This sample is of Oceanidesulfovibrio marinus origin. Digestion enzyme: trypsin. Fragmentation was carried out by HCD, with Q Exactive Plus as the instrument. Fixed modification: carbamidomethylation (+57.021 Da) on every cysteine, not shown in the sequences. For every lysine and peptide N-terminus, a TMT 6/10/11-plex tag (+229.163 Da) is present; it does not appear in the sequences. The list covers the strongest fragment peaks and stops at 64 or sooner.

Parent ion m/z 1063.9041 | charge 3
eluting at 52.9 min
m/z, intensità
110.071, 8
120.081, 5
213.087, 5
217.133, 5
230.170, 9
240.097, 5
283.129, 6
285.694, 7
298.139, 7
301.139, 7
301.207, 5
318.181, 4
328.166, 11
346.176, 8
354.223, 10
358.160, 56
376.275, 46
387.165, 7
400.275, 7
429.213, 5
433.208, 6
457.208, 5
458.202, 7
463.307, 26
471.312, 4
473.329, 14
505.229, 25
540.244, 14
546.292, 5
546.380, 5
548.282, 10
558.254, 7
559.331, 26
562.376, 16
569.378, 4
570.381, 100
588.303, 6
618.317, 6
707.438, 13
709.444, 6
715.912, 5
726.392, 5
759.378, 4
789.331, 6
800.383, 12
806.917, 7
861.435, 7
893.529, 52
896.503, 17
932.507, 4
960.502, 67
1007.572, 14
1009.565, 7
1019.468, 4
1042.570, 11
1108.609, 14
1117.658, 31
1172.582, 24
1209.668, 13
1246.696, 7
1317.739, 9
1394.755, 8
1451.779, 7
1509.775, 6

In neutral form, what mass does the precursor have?
Subtract 1.00728 from the m/z and multiply the result by 3: 3188.690 Da.

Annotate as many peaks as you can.
376.275  y1 +K
473.329  y2 +P
570.381  y3 +P
285.694  y3++
707.438  y4 +H
354.223  y4++
1117.658  y8
559.331  y8++
1246.696  y9 +E
1317.739  y10 +A
715.912  y11++ +L
1009.565  y16++
301.207  b1 +A
400.275  b2 +V
471.312  b3 +A
861.435  b7
960.502  b8 +V
1172.582  b10 +PD
896.503  b8-CH4SO
932.507  a8
1042.570  precursor-CH4SO+++
213.087  internal PD
298.139  internal AEP
328.166  internal PFT-H2O
346.176  internal PFT
457.208  internal PDPF
548.282  internal PEALH
558.254  internal PDPFT
588.303  internal PFTLE
110.071  immonium H
120.081  immonium F
230.170  whole tag

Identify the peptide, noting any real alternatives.
AVAEM[Oxidation]GGVPDPFTLELAEPEALHPPK - 99%

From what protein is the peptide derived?
Transketolase (E8L03_20690, A0ABX6NNI3), residues 273 to 298 (other genes whose proteins hold it: 1).

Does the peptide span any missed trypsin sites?
None.

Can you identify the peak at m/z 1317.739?
The ion y10 gives the peak at m/z 1317.739; it corresponds to the last 10 residues (AEPEALHPPK), charge 1+.